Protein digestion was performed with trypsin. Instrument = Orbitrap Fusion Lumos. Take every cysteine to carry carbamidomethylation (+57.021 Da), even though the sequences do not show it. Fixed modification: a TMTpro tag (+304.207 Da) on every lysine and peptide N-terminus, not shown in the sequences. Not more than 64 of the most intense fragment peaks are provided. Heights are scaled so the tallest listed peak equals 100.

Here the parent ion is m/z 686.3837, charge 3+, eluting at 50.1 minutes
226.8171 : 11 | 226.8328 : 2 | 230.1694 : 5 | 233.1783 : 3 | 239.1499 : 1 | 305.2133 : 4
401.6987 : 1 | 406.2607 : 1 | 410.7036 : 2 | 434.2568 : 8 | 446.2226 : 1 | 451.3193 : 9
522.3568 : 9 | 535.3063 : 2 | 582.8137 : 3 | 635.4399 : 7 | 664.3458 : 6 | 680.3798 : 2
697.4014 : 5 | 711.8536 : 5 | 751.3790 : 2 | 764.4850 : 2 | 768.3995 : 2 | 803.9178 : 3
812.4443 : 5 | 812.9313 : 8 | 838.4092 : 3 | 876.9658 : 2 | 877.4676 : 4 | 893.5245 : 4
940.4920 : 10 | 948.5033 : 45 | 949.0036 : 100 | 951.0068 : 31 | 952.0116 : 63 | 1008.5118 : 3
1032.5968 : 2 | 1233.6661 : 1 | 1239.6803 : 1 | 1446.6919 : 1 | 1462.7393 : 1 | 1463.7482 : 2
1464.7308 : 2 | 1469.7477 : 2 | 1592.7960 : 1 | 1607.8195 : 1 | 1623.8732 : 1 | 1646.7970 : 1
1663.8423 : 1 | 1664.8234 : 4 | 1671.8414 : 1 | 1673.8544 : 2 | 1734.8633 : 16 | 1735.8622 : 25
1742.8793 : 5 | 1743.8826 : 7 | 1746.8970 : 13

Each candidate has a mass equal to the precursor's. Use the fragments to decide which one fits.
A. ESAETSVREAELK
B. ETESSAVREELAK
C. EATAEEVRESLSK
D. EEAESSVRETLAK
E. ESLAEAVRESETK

The answer is ETESSAVREELAK, option B. Tally of matched b and y ions: 9 for A, 18 for B, 5 for C, 9 for D and 5 for E.

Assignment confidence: 99%
Assignments: cleaved tag at 305.21, a1 at 406.26, b1 at 434.26, y1 at 451.32, y2 at 522.36, b2 at 535.31, b8++ at 582.81, y3 at 635.44, b3 at 664.35, parent-H2O+++ at 680.38, y10++ at 697.40, b10++ at 711.85, b4 at 751.38, y4 at 764.49, b11++ at 768.40, b12++ at 803.92, y12++ at 812.44, b5 at 838.41, y5 at 893.52, b7 at 1008.51, y6-NH3 at 1032.60, y12 at 1623.87